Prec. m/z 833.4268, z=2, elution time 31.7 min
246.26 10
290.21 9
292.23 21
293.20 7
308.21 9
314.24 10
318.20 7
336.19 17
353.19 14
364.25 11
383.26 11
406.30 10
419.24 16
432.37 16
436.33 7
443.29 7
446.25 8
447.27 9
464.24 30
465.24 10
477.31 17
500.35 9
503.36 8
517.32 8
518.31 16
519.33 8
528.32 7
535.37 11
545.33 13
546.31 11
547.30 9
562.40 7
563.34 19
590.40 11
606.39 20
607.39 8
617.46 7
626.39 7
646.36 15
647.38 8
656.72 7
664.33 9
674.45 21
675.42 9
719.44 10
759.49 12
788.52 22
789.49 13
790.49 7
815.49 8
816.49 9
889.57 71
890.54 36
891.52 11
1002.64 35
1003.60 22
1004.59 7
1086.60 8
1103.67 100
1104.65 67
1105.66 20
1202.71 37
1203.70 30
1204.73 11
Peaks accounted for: 1103.67: y11; 889.57: y9; 1104.65: y11 isotope; 1202.71: y12; 890.54: y9 isotope; 1002.64: y10; 1203.70: y12 isotope; 464.24: b4; 1003.60: y10 isotope; 788.52: y8; 674.45: y7; 563.34: b5; 336.19: b3; 432.37: y4; 646.36: b6-H2O; 789.49: y8 isotope; 545.33: b5-H2O; 759.49: b7-H2O; 535.37: a5; 465.24: b4 isotope; 246.26: y2; 447.27: b4-NH3; 664.33: b6; 308.21: a3; 675.42: y7 isotope; 503.36: y5; 1086.60: y11-NH3; 446.25: b4-H2O; 318.20: b3-H2O; 617.46: y6
Likeliest peptide: N[Deamidated]GYQVTITNGNASVVK (90%)
Modified residues: deamidation on N1
Calculated monoisotopic mass: 1664.8370 Da
Precursor mass error: +1.2 ppm
Matched intensity: 66%
Bonds covered: 11 of 15
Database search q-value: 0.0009

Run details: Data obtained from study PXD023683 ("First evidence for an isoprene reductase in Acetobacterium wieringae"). Sample details: organism: enrichment culture (Acetobacterium wieringae and Comamonas sp.); material: cells; medium: H2/bicarbonate minimal medium; treatment: isoprene; time: 10 days. The proteins had been digested by trypsin. Mass spectrometer Orbitrap Fusion Lumos, fragmentation HCD. Low-resolution MS/MS; allow 0.5 m/z on fragment masses.